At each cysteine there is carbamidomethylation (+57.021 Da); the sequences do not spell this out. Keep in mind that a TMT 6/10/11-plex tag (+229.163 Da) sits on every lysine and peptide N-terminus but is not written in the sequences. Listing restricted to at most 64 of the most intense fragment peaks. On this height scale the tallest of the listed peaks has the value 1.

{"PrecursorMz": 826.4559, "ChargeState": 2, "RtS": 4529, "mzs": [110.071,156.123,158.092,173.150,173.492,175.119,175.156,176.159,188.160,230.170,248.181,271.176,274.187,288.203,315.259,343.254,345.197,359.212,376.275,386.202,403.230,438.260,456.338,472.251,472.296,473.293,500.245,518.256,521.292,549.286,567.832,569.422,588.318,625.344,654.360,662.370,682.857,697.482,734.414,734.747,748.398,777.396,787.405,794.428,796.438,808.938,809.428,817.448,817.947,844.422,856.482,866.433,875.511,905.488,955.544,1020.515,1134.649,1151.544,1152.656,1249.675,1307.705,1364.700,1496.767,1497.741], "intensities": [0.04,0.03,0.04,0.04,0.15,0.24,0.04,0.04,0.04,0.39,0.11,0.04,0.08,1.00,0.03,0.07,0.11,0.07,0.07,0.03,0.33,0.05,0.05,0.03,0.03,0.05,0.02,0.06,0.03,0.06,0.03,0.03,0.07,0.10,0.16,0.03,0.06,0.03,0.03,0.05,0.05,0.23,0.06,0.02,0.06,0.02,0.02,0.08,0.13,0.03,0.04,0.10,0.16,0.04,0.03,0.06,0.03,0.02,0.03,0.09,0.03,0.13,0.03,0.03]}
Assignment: DGFIDKN[Deamidated]DLR
Match confidence: 0.99
Elemental formula: C67[13C]8H120N16[15N]2O23 | Bond coverage: 8 of 9 | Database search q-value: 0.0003 | Stretches of unproven order: G2-F3
Peak assignments: 158.092 is y1-NH3; 175.119 is y1; 230.170 is intact tag; 271.176 is y2-NH3; 288.203 is y2; 345.197 is b1; 386.202 is y3-NH3; 403.230 is y3; 438.260 is y5++; 473.293 is internal-DK; 500.245 is y4-H2O; 518.256 is y4; 521.292 is a3; 549.286 is b3; 567.832 is b6++; 588.318 is internal-DKN[Deamidated]; 625.344 is b7++; 654.360 is y9++; 662.370 is b4; 682.857 is b8++; 777.396 is b5; 817.448 is precursor-H2O++; 817.947 is precursor-NH3++; 875.511 is y5; 1134.649 is b6; 1249.675 is b7; 1307.705 is y9; 1364.700 is b8

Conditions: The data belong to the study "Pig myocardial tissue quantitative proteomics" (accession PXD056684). The origin of the sample is Sus scrofa domesticus. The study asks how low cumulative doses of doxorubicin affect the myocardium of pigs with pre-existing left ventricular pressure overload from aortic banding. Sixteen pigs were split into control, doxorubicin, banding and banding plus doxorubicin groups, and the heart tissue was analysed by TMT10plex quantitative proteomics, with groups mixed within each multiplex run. The proteins had been digested by trypsin. Fragmentation was carried out by HCD, with Orbitrap Fusion as the instrument.